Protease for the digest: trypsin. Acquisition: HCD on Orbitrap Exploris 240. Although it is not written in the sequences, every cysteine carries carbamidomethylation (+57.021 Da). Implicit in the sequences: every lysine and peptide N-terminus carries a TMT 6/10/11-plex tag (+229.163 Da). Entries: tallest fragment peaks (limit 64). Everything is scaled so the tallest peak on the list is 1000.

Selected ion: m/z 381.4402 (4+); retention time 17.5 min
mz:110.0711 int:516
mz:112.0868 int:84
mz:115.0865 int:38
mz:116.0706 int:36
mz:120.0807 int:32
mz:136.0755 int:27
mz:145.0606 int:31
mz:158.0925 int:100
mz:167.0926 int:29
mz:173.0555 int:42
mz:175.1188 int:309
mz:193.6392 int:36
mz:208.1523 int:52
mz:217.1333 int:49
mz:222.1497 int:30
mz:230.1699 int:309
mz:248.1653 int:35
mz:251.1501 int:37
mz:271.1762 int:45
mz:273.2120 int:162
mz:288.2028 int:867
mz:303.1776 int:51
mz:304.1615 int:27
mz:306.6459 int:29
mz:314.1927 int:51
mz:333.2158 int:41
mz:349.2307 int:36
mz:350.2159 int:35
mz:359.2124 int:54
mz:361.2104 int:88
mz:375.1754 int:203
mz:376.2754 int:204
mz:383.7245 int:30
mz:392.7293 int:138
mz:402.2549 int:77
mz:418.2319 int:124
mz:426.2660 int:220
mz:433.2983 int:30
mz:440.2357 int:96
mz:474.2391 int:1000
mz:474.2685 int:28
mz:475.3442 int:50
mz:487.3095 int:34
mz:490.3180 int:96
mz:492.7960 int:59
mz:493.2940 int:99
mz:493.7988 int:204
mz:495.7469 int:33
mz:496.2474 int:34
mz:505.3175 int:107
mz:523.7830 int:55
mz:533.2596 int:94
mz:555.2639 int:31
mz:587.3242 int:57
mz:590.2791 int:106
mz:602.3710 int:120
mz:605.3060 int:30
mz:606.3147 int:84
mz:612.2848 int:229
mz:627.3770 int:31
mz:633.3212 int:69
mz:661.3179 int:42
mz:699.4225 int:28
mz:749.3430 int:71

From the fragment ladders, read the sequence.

Since the precursor at m/z 381.4402 has charge 4+, its neutral mass is 1521.732 Da.

y ladder, starting at 19.018 for water plus a proton, read from the C-terminus:
y1 175.1188: +156.1010 = R
y2 303.1776: +128.0588 = Q
y3 440.2357: +137.0581 = H
y4 555.2639: +115.0282 = D
y5 612.2848: +57.0209 = G
y6 749.3430: +137.0582 = H
Last y -> MH+ (whole peptide): 773.40 = an unassigned stretch

b-ion series, N-terminus onward, starting at 1.007 (a proton):
b1 361.2104: +360.2031 = M with the terminal +229.16
b2 418.2319: +57.0215 = G
b3 533.2596: +115.0277 = maybe D
b4 590.2791: +57.0195 = G
b5 661.3179: +71.0388 = A

Joining the ladders at b 661.3179 and y 749.3430: 113.09 = L/I

From these steps alone: MG<gap 115.0277>GALHGDHQR. L is written for L/I.

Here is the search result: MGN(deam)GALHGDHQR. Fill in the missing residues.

Gap 115.0277 -> N(deam) (115.027)
The whole peptide comes to 1521.731 Da, against 1521.732 measured.

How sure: 0.99
Peak assignments: H immonium = 110.07, R-NH3 immonium = 112.09, y1-NH3 = 158.09, y1 = 175.12, cleaved tag = 230.17, y2 = 303.18, y5++ = 306.65, a1 = 333.22, b1 = 361.21, y6++ = 375.18, b2 = 418.23, y3 = 440.24, y9++ = 495.75, y9++ 13C = 496.25, b3 = 533.26, y4 = 555.26, b4 = 590.28, y5 = 612.28, a5 = 633.32, b5 = 661.32, y6 = 749.34